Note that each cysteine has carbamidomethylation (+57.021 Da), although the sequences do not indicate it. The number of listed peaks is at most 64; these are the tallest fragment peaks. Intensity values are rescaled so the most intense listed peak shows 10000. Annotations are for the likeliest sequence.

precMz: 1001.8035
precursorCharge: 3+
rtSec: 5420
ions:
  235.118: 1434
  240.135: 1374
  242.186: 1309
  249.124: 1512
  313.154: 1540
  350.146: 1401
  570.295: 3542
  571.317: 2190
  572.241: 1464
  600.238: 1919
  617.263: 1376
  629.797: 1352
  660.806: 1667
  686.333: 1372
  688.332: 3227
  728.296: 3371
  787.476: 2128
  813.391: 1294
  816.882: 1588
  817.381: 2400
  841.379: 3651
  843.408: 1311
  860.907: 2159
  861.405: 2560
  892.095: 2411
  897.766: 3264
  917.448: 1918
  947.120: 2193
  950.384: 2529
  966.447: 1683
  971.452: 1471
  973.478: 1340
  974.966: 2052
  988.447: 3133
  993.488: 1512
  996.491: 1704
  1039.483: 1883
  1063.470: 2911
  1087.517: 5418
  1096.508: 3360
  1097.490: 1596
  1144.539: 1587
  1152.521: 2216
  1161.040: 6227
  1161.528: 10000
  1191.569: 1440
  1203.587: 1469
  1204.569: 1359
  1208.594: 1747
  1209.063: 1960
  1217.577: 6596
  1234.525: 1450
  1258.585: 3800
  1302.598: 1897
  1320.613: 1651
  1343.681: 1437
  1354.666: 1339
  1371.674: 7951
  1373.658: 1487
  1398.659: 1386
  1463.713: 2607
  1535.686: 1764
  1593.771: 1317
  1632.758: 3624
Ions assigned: y(2) +FF = 313.154; y(4) +KE = 570.295; y(11) = 1398.659; y(12) +H = 1535.686; y(13) +P = 1632.758; y(13)(2+) = 816.882; b(5) = 600.238; b(6) +Q = 728.296; b(7) +L = 841.379; b(8) +F = 988.447; b(9) +V = 1087.517; b(10) +G = 1144.539; b(11) +N = 1258.585; b(11)(2+) = 629.797; b(12) +L = 1371.674; b(12)(2+) = 686.333; b(15)(2+) +PHD = 860.907; b(16)(2+) +I = 917.448; b(17)(2+) +D = 974.966; b(18)(2+) +E = 1039.483; b(19)(2+) +N = 1096.508; b(20)(2+) +E = 1161.040; b(21)(2+) +L = 1217.577; y(9)-H2O = 1152.521; b(12)-NH3 = 1354.666; b(17)-NH3(2+) = 966.447; b(21)-NH3(2+) = 1209.063; a(7) = 813.391; a(12) = 1343.681; PH internal = 235.118; LK internal = 242.186; PHD internal = 350.146; y(13)(2+) M+1 = 817.381; b(15)(2+) M+1 = 861.405
Interpretation: YPDSHQLFVGNLPHDIDENELKEFF (0.90)
Modified residues: none
Formula: C138H195N33O43
Calculated monoisotopic mass: 3002.4087 Da
Share of listed intensity explained: 59%
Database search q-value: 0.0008
Organism: Homo sapiens
Order not fixed by the main ion series: Y1-H5, K22-E23

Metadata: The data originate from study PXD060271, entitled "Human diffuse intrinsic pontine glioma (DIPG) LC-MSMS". The biological source of the sample is Homo sapiens. Sample details: material: cells; extract: anti-Flag immunoprecipitation. The protein sample was treated with trypsin for digestion. Fragmentation was carried out by HCD, with Q Exactive HF as the instrument.